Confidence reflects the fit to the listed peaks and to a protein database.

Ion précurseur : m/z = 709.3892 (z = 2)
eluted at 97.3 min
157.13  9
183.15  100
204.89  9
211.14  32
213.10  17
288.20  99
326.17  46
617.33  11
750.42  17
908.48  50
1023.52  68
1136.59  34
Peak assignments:
ion	m/z
a2	157.13
int PL-28	183.15
int PL	211.14
y2	288.20
int PLD	326.17
y11^2	617.33
y6	750.42
y8	908.48
y9	1023.52
y10	1136.59
Proposed sequence: LAPLDGTTFVDLR
Certainty: high, 99%
Elemental formula: C64H104N16O20; Backbone bonds with an ion: 6 of 12; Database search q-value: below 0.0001; Measured neutral mass: 1416.764 Da; Order not fixed by the main ion series: L1-A2, G6-T7, T8-D11, L12-R13

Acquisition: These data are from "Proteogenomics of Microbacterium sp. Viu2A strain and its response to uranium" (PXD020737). In terms of species, the sample is from Microbacterium sp. Sample details: strain: Viu2A. Proteins were digested with trypsin. Acquisition instrument: Q Exactive HF.